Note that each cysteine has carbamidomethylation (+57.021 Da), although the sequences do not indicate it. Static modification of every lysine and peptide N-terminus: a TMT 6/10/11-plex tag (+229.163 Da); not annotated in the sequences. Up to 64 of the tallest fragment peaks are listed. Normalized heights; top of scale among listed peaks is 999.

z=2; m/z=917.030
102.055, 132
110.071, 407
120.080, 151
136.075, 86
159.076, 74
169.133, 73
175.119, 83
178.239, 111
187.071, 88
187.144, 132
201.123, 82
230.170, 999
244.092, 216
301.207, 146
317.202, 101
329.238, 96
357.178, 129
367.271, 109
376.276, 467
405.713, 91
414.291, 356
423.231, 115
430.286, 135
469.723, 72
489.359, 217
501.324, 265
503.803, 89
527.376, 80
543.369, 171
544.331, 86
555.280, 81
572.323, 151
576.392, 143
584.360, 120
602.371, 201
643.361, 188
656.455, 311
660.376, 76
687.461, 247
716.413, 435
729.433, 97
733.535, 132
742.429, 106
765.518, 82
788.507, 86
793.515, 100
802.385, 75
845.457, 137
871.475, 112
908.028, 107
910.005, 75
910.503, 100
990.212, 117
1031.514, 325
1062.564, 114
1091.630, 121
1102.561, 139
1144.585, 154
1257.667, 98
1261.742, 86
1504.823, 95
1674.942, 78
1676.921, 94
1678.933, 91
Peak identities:
- 376.28: y1
- 489.36: y2
- 576.39: y3
- 1091.63: y7
- 1261.74: y9
- 1504.82: y11
- 329.24: b1
- 572.32: b3
- 643.36: b4
- 742.43: b5
- 871.48: b6
- 1144.59: b8
- 1257.67: b9
- 544.33: a3
- 908.03: precursor-H2O^2
- 102.06: imm. E
- 230.17: intact tag
Proposed sequence: VNEAVECLLSLK
Confidence in the match: confident, 99%
Modified residues: only the fixed ones | Calculated mass: 1832.0483 Da | Taxon: Felis catus | Neutral mass: 1832.045 Da | Order not shown by the fragments: N2-E3, C7-L8

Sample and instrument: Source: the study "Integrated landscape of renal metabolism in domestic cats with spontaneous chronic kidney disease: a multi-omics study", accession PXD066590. Taxonomy: Felis catus. Sample conditions: material: kidney medulla. Digestion was done with trypsin. Spectra were acquired on Orbitrap Fusion Lumos.